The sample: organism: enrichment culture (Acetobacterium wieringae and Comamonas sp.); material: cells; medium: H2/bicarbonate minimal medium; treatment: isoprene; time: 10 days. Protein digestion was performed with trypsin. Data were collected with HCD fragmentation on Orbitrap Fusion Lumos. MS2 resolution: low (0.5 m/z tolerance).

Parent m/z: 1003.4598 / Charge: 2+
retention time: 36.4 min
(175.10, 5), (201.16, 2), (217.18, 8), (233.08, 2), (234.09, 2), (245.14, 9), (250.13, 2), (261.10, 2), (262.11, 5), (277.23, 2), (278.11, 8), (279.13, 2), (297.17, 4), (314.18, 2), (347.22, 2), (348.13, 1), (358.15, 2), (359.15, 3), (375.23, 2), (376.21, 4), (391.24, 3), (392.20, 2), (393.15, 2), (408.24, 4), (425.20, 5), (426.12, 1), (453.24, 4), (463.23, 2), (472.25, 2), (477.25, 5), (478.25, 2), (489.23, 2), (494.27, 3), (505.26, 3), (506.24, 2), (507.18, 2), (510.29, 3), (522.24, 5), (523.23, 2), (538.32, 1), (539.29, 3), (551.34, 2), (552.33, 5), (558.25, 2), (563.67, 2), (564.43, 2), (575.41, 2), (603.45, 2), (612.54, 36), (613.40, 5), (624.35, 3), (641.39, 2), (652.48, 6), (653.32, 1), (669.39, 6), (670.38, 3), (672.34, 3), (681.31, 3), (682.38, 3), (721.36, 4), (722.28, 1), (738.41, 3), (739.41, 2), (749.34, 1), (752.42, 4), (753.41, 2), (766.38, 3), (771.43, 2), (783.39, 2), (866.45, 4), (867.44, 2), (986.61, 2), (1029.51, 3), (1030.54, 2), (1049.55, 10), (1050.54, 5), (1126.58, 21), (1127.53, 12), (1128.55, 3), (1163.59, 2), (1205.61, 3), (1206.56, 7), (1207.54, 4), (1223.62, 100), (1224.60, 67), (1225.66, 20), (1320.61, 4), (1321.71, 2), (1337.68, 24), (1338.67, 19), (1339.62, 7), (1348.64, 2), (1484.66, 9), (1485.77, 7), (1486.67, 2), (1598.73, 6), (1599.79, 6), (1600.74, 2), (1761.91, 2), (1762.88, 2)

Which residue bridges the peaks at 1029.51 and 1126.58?
The spacing comes out at 97.07. That corresponds to proline (P), residue mass 97.05.

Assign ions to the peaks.
175.10 y(1) +R | 453.24 y(3) +YD | 552.33 y(4) +V | 681.31 y(5) +E | 752.42 y(6) +A | 866.45 y(7) +N | 1029.51 y(8) +Y | 1126.58 y(9) +P | 1223.62 y(10) +P | 612.54 y(10)++ | 1337.68 y(11) +N | 1484.66 y(12) +F | 1598.73 y(13) +N | 245.14 b(2) +ML | 408.24 b(3) +Y | 522.24 b(4) +N | 669.39 b(5) +F | 783.39 b(6) +N | 1205.61 y(10)-H2O | 1206.56 y(10)-NH3 | 1320.61 y(11)-NH3 | 391.24 b(3)-NH3 | 505.26 b(4)-NH3 | 766.38 b(6)-NH3 | 217.18 a(2) | 494.27 a(4) | 641.39 a(5) | 523.23 b(4) M+1 | 753.41 y(6) M+1 | 867.44 y(7) M+1 | 1030.54 y(8) M+1 | 1127.53 y(9) M+1 | 1207.54 y(10)-NH3 M+1 | 1224.60 y(10) M+1 | 1321.71 y(11)-NH3 M+1 | 1338.67 y(11) M+1 | 1485.77 y(12) M+1 | 1599.79 y(13) M+1

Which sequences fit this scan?
MLYNFNPPYNAEVYDR
Match confidence: confident
Other candidates: n/a